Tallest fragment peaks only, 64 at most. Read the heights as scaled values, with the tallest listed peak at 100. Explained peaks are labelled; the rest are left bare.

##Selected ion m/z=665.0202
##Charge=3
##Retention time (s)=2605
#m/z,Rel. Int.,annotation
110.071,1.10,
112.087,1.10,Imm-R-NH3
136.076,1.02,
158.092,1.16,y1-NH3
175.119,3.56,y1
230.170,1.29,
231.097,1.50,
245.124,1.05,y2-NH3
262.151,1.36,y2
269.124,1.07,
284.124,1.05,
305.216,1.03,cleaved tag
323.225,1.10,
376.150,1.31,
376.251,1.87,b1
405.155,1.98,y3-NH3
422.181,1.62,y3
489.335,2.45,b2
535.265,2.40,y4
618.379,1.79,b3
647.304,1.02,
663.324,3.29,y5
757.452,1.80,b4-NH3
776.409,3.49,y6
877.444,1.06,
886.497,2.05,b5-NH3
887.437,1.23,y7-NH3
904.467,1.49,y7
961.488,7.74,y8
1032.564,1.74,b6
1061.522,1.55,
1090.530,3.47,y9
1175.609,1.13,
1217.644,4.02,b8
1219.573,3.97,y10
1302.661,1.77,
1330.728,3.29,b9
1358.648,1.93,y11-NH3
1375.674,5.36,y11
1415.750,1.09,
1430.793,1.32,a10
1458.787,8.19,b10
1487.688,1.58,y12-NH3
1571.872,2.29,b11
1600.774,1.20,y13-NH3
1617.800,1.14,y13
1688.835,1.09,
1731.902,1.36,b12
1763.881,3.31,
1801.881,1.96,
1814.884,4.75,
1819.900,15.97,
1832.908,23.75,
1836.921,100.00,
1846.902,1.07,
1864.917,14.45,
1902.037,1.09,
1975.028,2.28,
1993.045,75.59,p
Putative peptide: [+304.2071]-AIEREEGQLQLC[+57.0215]SR - 0.99
Modified residues: a TMTpro tag on the N-terminus and carbamidomethylation on C12; Theoretical neutral mass: 1992.0383 Da; Precursor mass error: +0.2 ppm; Share of listed intensity explained: 46%; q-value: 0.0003; Precursor neutral mass: 1992.039 Da

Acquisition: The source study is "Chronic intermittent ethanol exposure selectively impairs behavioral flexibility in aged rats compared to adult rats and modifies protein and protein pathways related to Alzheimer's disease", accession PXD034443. The biological material was derived from Rattus norvegicus. The sample: material: hippocampus; time: young adult (8 weeks old at start); tmt mix: ethanol gavage and water gavage rats; fraction: 15. The proteins were cleaved with trypsin. Spectra from Q Exactive HF.